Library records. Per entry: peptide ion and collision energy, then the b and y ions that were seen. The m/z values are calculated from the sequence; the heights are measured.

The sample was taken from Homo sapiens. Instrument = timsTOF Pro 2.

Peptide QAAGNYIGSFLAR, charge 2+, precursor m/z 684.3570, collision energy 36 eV
246.156:53 (y2)
359.240:33 (y3)
593.341:17 (y5)
650.362:55 (y6)
763.446:100 (y7)
926.509:33 (y8)
1097.574:32 (y10)
1122.558:21 (b11)
1168.611:21 (y11)

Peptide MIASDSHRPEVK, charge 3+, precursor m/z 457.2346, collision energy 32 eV
426.738:55 (y7^2+)
472.277:53 (y4)
527.767:87 (y9^2+)
628.378:100 (y5)
765.437:63 (y6)
852.469:43 (y7)
967.496:26 (y8)
1054.528:95 (y9)
1125.565:30 (y10)

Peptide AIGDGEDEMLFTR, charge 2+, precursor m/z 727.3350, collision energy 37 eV
357.177:67 (b4)
423.235:37 (y3)
536.319:46 (y4)
543.241:69 (b6)
658.268:20 (b7)
667.360:45 (y5)
787.310:57 (b8)
796.402:56 (y6)
911.429:100 (y7)
1031.435:17 (b10)
1040.472:29 (y8)
1097.493:98 (y9)
1212.520:50 (y10)
1269.542:67 (y11)

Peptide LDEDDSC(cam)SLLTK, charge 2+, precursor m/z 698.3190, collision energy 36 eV
229.118:100 (b2)
361.245:92 (y3)
561.361:86 (y5)
721.391:32 (y6)
923.450:89 (y8)
1167.520:44 (y10)

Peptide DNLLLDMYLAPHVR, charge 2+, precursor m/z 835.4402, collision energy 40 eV
230.077:50 (b2)
274.187:7 (y2)
343.161:82 (b3)
411.246:11 (y3)
456.245:38 (b4)
508.299:100 (y4)
569.329:15 (b5)
579.336:78 (y5)
684.356:16 (b6)
692.420:34 (y6)
815.397:15 (b7)
855.484:13 (y7)
978.460:12 (b8)
986.524:13 (y8)
1091.544:3 (b9)
1101.551:20 (y9)
1162.581:2 (b10)
1214.635:33 (y10)
1259.634:2 (b11)
1327.719:12 (y11)
1440.803:1 (y12)

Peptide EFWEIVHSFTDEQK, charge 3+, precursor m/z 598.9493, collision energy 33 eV
496.228:74 (y8^2+)
519.241:31 (y4)
592.240:33 (b4)
666.825:65 (y11^2+)
854.389:100 (y7)
1090.516:29 (y9)

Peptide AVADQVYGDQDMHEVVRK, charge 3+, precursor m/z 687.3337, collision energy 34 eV
303.214:76 (y2)
485.235:67 (b5)
571.293:42 (y9^2+)
584.304:23 (b6)
630.393:46 (y5)
657.317:52 (y11^2+)
738.849:80 (y12^2+)
767.452:46 (y6)
788.383:100 (y13^2+)
909.926:56 (y15^2+)
945.444:80 (y16^2+)
1013.520:46 (y8)
1313.627:45 (y11)

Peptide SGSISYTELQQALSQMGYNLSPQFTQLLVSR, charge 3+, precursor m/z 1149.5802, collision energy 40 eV
262.151:66 (y2)
361.219:63 (y3)
432.209:34 (b5)
474.303:48 (y4)
587.388:34 (y5)
594.840:100 (y10^2+)
595.272:58 (b6)
638.356:72 (y11^2+)
694.898:39 (y12^2+)
696.320:37 (b7)
715.446:42 (y6)
751.920:35 (y13^2+)
816.494:47 (y7)
825.362:45 (b8)
861.962:27 (y15^2+)
927.483:27 (y16^2+)
938.447:6 (b9)
963.562:29 (y8)
1035.028:47 (y18^2+)
1066.505:42 (b10)
1127.089:35 (y20^2+)
1188.674:28 (y10)
1191.118:63 (y21^2+)
1194.564:34 (b11)
1265.601:17 (b12)
1275.706:50 (y11)
1376.210:45 (y24^2+)
1378.685:6 (b13)
1388.790:29 (y12)
1502.833:31 (y13)
1551.782:6 (y27^2+)

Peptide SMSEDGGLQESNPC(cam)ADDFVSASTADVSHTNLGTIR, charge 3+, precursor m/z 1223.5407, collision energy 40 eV
606.820:100 (y11^2+)
777.308:76 (b8)
815.413:98 (y16^2+)
1034.410:46 (b10)
1217.569:55 (y23^2+)
1235.484:46 (b12)
1318.106:75 (y25^2+)
1503.199:61 (y28^2+)

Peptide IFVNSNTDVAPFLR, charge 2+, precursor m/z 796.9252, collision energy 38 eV
261.160:100 (b2)
360.228:20 (b3)
435.271:25 (y3)
474.271:36 (b4)
532.324:80 (y4)
561.303:16 (b5)
603.361:25 (y5)
675.346:6 (b6)
702.430:58 (y6)
776.394:21 (b7)
817.457:41 (y7)
891.421:8 (b8)
918.504:30 (y8)
990.489:17 (b9)
1032.547:33 (y9)
1061.526:4 (b10)
1119.579:26 (y10)
1233.622:51 (y11)
1332.691:9 (y12)
1479.759:20 (y13)

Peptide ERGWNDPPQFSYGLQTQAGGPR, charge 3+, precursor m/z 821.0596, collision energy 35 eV
343.683:100 (y7^2+)
386.215:57 (y4)
428.191:52 (b7^2+)
457.252:52 (y5)
529.252:68 (b4)
574.296:63 (y11^2+)
585.310:77 (y6)
643.295:41 (b5)
657.797:88 (b11^2+)
686.358:42 (y7)
758.322:62 (b6)
814.417:33 (y8)
852.429:50 (y16^2+)
888.410:75 (b15^2+)
927.501:42 (y9)
984.522:23 (y10)
1080.486:76 (b9)
1147.585:49 (y11)
1234.617:21 (y12)
1381.686:90 (y13)

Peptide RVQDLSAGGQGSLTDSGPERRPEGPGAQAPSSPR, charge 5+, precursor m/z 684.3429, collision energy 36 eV
272.148:87 (y5^2+)
350.193:69 (b6^2+)
359.204:79 (y3)
384.235:45 (b3)
385.711:65 (b7^2+)
446.236:82 (y4)
484.251:50 (y10^2+)
499.262:86 (b4)
535.273:100 (b11^2+)
543.289:55 (y5)
612.346:25 (b5)
614.326:82 (y6)
685.855:68 (b14^2+)
699.378:60 (b6)
743.368:64 (b15^2+)
770.416:37 (b7)
827.437:49 (b8)
884.458:58 (b9)
1012.517:36 (b10)
1024.499:69 (y20^2+)
1267.621:48 (y25^2+)
1486.732:77 (b30^2+)

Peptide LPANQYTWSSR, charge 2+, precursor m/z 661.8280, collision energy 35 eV
349.183:46 (y3)
396.224:68 (b4)
524.283:24 (b5)
535.262:62 (y4)
636.310:61 (y5)
687.346:26 (b6)
799.373:100 (y6)
927.432:68 (y7)
1041.475:42 (y8)
1112.512:84 (y9)
1209.565:25 (y10)

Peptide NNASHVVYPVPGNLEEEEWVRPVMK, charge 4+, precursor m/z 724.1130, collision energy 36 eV
229.093:66 (b2)
300.130:35 (b3)
312.148:49 (b6^2+)
361.683:52 (b7^2+)
387.162:31 (b4)
474.274:38 (y4)
491.741:70 (b9^2+)
524.221:27 (b5)
623.290:27 (b6)
630.376:40 (y5)
716.350:59 (y11^2+)
722.358:51 (b7)
729.444:25 (y6)
772.893:32 (y12^2+)
829.914:78 (y13^2+)
858.425:37 (y14^2+)
885.421:100 (b8)
906.951:76 (y15^2+)
915.523:36 (y7)
956.485:38 (y16^2+)
982.474:36 (b9)
1044.566:54 (y8)
1081.542:49 (b10)
1086.543:41 (y18^2+)
1173.609:25 (y9)
1302.651:26 (y10)
1431.694:19 (y11)